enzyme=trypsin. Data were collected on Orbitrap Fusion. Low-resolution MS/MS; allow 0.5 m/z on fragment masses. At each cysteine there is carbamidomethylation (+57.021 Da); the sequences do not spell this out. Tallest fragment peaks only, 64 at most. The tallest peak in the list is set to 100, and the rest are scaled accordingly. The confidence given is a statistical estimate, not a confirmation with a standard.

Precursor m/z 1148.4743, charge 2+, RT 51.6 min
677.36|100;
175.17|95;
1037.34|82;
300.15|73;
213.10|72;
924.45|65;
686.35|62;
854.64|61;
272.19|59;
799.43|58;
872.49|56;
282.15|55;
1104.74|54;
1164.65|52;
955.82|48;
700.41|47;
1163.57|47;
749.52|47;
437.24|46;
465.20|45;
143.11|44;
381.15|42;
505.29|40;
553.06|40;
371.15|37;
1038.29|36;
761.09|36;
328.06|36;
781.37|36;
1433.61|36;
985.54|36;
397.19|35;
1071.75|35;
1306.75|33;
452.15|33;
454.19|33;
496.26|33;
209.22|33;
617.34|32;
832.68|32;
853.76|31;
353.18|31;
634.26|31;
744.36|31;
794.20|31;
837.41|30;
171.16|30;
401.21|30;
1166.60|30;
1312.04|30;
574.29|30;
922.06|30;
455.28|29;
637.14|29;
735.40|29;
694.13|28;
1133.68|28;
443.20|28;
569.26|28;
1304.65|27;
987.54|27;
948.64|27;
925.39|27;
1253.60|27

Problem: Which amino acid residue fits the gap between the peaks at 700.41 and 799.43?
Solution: Spacing 99.02 -> valine (V), residue mass 99.07.

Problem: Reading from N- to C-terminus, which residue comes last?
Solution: Lysine, K.

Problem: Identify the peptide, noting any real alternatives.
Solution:
1. GIDDPDSVPM(+15.99)SEISCPDCGTK | confident, 99%

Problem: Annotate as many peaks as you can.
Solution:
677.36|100 y6+;
175.17|95 ?;
1037.34|82 ?;
300.15|73 ?;
213.10|72 ?;
924.45|65 y8+;
686.35|62 ?;
854.64|61 ?;
272.19|59 ?;
799.43|58 b8+;
872.49|56 ?;
282.15|55 ?;
1104.74|54 ?;
1164.65|52 ?;
955.82|48 ?;
700.41|47 b7+;
1163.57|47 ?;
749.52|47 y13++;
437.24|46 ?;
465.20|45 y4+;
143.11|44 a2+;
381.15|42 ?;
505.29|40 ?;
553.06|40 ?;
371.15|37 ?;
1038.29|36 ?;
761.09|36 ?;
328.06|36 ?;
781.37|36 b8-H2O+;
1433.61|36 ?;
985.54|36 ?;
397.19|35 ?;
1071.75|35 ?;
1306.75|33 ?;
452.15|33 ?;
454.19|33 ?;
496.26|33 ?;
209.22|33 ?;
617.34|32 ?;
832.68|32 ?;
853.76|31 ?;
353.18|31 ?;
634.26|31 ?;
744.36|31 ?;
794.20|31 ?;
837.41|30 y7+;
171.16|30 b2+;
401.21|30 b4+;
1166.60|30 y10+;
1312.04|30 ?;
574.29|30 ?;
922.06|30 ?;
455.28|29 ?;
637.14|29 ?;
735.40|29 ?;
694.13|28 ?;
1133.68|28 ?;
443.20|28 ?;
569.26|28 ?;
1304.65|27 ?;
987.54|27 ?;
948.64|27 y17++;
925.39|27 y8+ 13C;
1253.60|27 y11+

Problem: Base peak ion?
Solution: The peak at m/z 677.36 belongs to y6+, i.e. the last 6 residues (PDCGTK), charge 1+.

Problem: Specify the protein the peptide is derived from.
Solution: Glycine--tRNA ligase (glyS, A0R0R9), residues 111 to 131.

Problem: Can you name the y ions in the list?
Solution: y4, y6, y7, y8, y10, y11, y13 and y17.